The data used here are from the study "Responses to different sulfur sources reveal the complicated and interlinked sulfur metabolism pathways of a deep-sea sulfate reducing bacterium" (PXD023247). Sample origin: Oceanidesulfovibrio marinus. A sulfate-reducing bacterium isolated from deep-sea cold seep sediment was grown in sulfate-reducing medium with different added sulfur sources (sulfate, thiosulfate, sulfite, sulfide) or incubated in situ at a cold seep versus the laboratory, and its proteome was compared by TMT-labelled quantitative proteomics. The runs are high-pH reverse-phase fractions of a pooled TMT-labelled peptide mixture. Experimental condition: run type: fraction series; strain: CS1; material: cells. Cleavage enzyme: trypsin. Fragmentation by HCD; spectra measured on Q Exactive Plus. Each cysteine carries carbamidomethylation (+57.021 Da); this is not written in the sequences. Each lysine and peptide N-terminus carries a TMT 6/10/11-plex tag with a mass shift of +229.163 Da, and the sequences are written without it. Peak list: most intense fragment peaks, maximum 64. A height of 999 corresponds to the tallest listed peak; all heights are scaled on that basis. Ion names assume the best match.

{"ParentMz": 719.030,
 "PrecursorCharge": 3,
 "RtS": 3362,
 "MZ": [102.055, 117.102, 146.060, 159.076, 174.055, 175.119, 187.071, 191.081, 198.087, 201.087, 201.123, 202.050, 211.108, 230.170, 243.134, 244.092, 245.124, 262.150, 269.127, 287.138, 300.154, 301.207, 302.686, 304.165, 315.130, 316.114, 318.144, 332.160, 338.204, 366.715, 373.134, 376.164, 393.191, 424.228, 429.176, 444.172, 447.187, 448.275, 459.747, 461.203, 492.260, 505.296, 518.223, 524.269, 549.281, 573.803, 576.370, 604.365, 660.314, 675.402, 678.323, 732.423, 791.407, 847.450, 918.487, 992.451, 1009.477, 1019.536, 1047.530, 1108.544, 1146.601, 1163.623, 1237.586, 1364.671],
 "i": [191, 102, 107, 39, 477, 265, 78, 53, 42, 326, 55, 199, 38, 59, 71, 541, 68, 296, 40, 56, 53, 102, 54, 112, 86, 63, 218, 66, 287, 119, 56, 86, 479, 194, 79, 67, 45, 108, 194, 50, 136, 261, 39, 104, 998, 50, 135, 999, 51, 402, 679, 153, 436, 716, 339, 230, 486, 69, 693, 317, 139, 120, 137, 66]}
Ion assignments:
m/z 175.119: y1 +R
m/z 262.150: y2 +S
m/z 393.191: y3 +M
m/z 492.260: y4 +V
m/z 549.281: y5 +G
m/z 678.323: y6 +E
m/z 791.407: y7 +L
m/z 1009.477: y8 +W(diox)
m/z 1108.544: y9 +V
m/z 1237.586: y10 +E
m/z 301.207: b1 +A
m/z 448.275: b2 +F
m/z 505.296: b3 +G
m/z 604.365: b4 +V
m/z 675.402: b5 +A
m/z 732.423: b6 +G
m/z 847.450: b7 +D
m/z 918.487: b8 +A
m/z 1047.530: b9 +E
m/z 1146.601: b10 +V
m/z 1364.671: b11 +W(diox)
m/z 245.124: y2-NH3
m/z 376.164: y3-NH3
m/z 660.314: y6-H2O
m/z 992.451: y8-NH3
m/z 576.370: a4
m/z 1019.536: a9
m/z 159.076: internal DA-CO
m/z 187.071: internal DA
m/z 201.087: internal AE
m/z 243.134: internal LE
m/z 244.092: internal AGD
m/z 300.154: internal AEV
m/z 304.165: internal FGV
m/z 315.130: internal AGDA
m/z 316.114: internal DAE
m/z 318.144: internal VW(diox)
m/z 332.160: internal W(diox)L
m/z 373.134: internal GDAE
m/z 429.176: internal EVW(diox)-H2O
m/z 447.187: internal EVW(diox)
m/z 461.203: internal W(diox)LE
m/z 518.223: internal AEVW(diox)
m/z 102.055: Imm-E
m/z 230.170: tag ion
Likeliest peptide: AFGVAGDAEVW(diox)LEGVMSR (90%)
Mods: dioxidation on W11 | Theoretical neutral mass: 2154.0618 Da | Explained intensity: 82% | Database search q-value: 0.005 | Protein: inorganic diphosphatase (DQK91_20870, A0A6M4XCM7) | Residues: 274-291 | Protein's organism: Oceanidesulfovibrio marinus | Measured neutral mass: 2154.068 Da | Residues the ladder does not order: none